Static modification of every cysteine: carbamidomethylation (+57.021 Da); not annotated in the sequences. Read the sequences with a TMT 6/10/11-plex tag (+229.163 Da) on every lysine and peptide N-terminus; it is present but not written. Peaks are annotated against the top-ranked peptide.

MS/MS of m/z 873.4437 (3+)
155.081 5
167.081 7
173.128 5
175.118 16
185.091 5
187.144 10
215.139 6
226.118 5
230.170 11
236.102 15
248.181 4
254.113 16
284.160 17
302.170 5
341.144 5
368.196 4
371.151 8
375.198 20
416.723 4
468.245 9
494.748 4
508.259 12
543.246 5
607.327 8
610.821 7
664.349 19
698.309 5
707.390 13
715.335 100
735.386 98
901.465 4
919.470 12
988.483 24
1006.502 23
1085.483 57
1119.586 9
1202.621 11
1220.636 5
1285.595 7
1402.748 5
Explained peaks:
- 175.118: y1 +R
- 375.198: y3 +AE
- 715.335: y6 +PQD
- 1085.483: y10
- 543.246: y10^2
- 1285.595: y12 +SL
- 508.259: b2 +YD
- 607.327: b3 +V
- 664.349: b4 +G
- 735.386: b5 +A
- 919.470: b7 +PS
- 1006.502: b8 +S
- 1119.586: b9 +I
- 1220.636: b10 +T
- 698.309: y6-NH3
- 901.465: b7-H2O
- 988.483: b8-H2O
- 1202.621: b10-H2O
- 1402.748: b12-H2O
- 707.390: a5
- 155.081: internal PG
- 167.081: internal PS-H2O
- 185.091: internal PS
- 187.144: internal IT-CO
- 215.139: internal IT
- 226.118: internal PQ
- 284.160: internal SIT-H2O
- 302.170: internal SIT
- 341.144: internal DPQ
- 230.170: whole tag
Top hit: YDVGAPSSITISLPGTDPQDAER (99%)
Monoisotopic mass: 2617.3074 Da
Mass error: +0.7 ppm
Intensity explained: 87%
Cleavages seen: 13 of 22
From protein: Transmembrane protein 115 (TMEM115, Q12893)
Location: 260-282
Organism: Homo sapiens
Precursor neutral mass: 2617.309 Da

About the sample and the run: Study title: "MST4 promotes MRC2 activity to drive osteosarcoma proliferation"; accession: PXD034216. Organism(s): Homo sapiens. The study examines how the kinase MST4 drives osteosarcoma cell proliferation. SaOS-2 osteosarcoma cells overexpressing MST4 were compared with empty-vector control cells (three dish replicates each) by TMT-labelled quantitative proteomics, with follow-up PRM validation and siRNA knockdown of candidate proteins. Sample conditions: strain: SaOS-2; material: osteosarcoma cells; tmt mix: MST4 overexpression and empty vector control, three replicates each. Proteolysis: trypsin. The instrument was Orbitrap Fusion, and the fragmentation method was HCD.